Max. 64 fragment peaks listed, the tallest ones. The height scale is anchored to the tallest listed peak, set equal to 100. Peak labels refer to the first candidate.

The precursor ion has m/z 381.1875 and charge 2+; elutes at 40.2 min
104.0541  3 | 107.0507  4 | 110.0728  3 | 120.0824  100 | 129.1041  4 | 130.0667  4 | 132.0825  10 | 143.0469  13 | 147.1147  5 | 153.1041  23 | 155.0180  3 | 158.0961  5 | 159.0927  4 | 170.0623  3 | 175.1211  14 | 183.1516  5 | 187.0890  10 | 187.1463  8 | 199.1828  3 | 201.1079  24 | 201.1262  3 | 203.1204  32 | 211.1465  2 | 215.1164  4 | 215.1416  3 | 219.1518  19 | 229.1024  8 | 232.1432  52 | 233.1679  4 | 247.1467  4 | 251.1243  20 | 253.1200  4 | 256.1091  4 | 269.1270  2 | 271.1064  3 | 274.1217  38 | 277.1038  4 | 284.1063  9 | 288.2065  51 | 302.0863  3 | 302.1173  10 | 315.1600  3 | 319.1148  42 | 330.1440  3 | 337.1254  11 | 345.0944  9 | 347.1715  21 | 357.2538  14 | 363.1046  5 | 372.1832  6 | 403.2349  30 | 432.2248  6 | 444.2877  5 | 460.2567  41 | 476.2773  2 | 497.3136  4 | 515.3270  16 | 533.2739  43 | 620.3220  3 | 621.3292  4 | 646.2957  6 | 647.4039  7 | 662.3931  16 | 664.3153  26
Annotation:
y2	232.1432
y5	533.2739
y6	664.3153
a2	201.1079
y1	175.1211
b2	229.1024
y4	432.2248
p-H2O²⁺	372.1832
y1-NH3	158.0961
y2-NH3	215.1164
imm(M)	104.0541
Ranked matches:
#1 PMTAEGR (confidence 98%)
Mods: none; Theoretical neutral mass: 760.3538 Da; Explained intensity: 22%; Bond coverage: 5 of 6; Cleavage: one end was not made by the enzyme

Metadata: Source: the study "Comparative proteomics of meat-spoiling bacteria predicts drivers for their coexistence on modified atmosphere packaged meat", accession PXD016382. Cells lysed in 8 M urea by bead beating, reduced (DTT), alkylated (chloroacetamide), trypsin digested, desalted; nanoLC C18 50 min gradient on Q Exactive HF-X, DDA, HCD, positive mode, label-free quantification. Conditions of this sample: material: bacterial cells; medium: meat simulation medium; time: exponential growth phase. The protease used was trypsin. Measured on Q Exactive HF-X (HCD).